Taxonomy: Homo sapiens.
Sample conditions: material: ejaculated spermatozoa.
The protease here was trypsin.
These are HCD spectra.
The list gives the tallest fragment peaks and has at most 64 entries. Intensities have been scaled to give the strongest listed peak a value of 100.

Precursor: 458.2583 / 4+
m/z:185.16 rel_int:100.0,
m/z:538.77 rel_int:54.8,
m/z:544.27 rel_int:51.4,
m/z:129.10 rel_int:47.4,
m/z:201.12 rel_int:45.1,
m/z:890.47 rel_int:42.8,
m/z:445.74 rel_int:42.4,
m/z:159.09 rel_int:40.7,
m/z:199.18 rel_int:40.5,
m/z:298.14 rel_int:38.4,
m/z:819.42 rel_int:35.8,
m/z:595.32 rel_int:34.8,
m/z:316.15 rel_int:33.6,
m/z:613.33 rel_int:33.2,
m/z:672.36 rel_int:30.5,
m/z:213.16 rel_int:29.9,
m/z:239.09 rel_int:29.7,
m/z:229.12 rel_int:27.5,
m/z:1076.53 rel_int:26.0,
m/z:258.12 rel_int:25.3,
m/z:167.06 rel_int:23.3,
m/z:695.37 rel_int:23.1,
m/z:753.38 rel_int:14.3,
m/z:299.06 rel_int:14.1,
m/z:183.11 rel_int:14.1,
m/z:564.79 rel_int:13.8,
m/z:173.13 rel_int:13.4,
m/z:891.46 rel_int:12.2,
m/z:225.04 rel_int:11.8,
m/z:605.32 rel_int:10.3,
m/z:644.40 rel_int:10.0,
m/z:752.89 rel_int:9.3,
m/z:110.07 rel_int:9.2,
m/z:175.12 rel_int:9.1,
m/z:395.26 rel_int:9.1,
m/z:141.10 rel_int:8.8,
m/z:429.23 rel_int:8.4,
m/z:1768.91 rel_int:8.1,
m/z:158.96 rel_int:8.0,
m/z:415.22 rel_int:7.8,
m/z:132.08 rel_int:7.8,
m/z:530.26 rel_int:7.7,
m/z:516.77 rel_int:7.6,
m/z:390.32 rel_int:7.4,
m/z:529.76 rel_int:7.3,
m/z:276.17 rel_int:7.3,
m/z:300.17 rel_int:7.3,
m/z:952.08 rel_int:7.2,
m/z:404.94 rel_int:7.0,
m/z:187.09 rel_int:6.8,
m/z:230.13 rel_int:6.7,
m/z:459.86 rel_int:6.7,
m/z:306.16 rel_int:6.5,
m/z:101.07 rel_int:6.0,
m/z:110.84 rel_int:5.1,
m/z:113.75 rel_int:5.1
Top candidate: LVLDSIIWAFKHTMR
Certainty: confident, 99%
Modified residues: none
Elemental formula: C86H136N22O20S
Theoretical neutral mass: 1829.0022 Da
Backbone bonds with an ion: 11 of 14
Protein match: Exportin-1 (XPO1, O14980)
Order taken from the database: L1-V2, S5-I6, H12-T13
Fragment assignments:
m/z:185.16 rel_int:100.0 annotation:a2,
m/z:538.77 rel_int:54.8 annotation:y8++,
m/z:544.27 rel_int:51.4 annotation:y4,
m/z:129.10 rel_int:47.4 annotation:n/a,
m/z:201.12 rel_int:45.1 annotation:internal SI,
m/z:890.47 rel_int:42.8 annotation:y7,
m/z:445.74 rel_int:42.4 annotation:y7++,
m/z:159.09 rel_int:40.7 annotation:imm(W),
m/z:199.18 rel_int:40.5 annotation:n/a,
m/z:298.14 rel_int:38.4 annotation:internal LDS-H2O,
m/z:819.42 rel_int:35.8 annotation:y6,
m/z:595.32 rel_int:34.8 annotation:y9++,
m/z:316.15 rel_int:33.6 annotation:internal LDS,
m/z:613.33 rel_int:33.2 annotation:n/a,
m/z:672.36 rel_int:30.5 annotation:y5,
m/z:213.16 rel_int:29.9 annotation:b2,
m/z:239.09 rel_int:29.7 annotation:n/a,
m/z:229.12 rel_int:27.5 annotation:internal LD,
m/z:1076.53 rel_int:26.0 annotation:y8,
m/z:258.12 rel_int:25.3 annotation:internal WA,
m/z:167.06 rel_int:23.3 annotation:n/a,
m/z:695.37 rel_int:23.1 annotation:y11++,
m/z:753.38 rel_int:14.3 annotation:n/a,
m/z:299.06 rel_int:14.1 annotation:n/a,
m/z:183.11 rel_int:14.1 annotation:internal SI-H2O,
m/z:564.79 rel_int:13.8 annotation:n/a,
m/z:173.13 rel_int:13.4 annotation:internal SI-CO,
m/z:891.46 rel_int:12.2 annotation:n/a,
m/z:225.04 rel_int:11.8 annotation:n/a,
m/z:605.32 rel_int:10.3 annotation:n/a,
m/z:644.40 rel_int:10.0 annotation:n/a,
m/z:752.89 rel_int:9.3 annotation:y12++,
m/z:110.07 rel_int:9.2 annotation:imm(H),
m/z:175.12 rel_int:9.1 annotation:y1,
m/z:395.26 rel_int:9.1 annotation:n/a,
m/z:141.10 rel_int:8.8 annotation:n/a,
m/z:429.23 rel_int:8.4 annotation:internal LDSI,
m/z:1768.91 rel_int:8.1 annotation:n/a,
m/z:158.96 rel_int:8.0 annotation:n/a,
m/z:415.22 rel_int:7.8 annotation:n/a,
m/z:132.08 rel_int:7.8 annotation:n/a,
m/z:530.26 rel_int:7.7 annotation:y8-NH3++,
m/z:516.77 rel_int:7.6 annotation:n/a,
m/z:390.32 rel_int:7.4 annotation:n/a,
m/z:529.76 rel_int:7.3 annotation:y8-H2O++,
m/z:276.17 rel_int:7.3 annotation:internal FK,
m/z:300.17 rel_int:7.3 annotation:internal IW,
m/z:952.08 rel_int:7.2 annotation:n/a,
m/z:404.94 rel_int:7.0 annotation:n/a,
m/z:187.09 rel_int:6.8 annotation:n/a,
m/z:230.13 rel_int:6.7 annotation:internal WA-CO,
m/z:459.86 rel_int:6.7 annotation:n/a,
m/z:306.16 rel_int:6.5 annotation:y2,
m/z:101.07 rel_int:6.0 annotation:n/a,
m/z:110.84 rel_int:5.1 annotation:n/a,
m/z:113.75 rel_int:5.1 annotation:n/a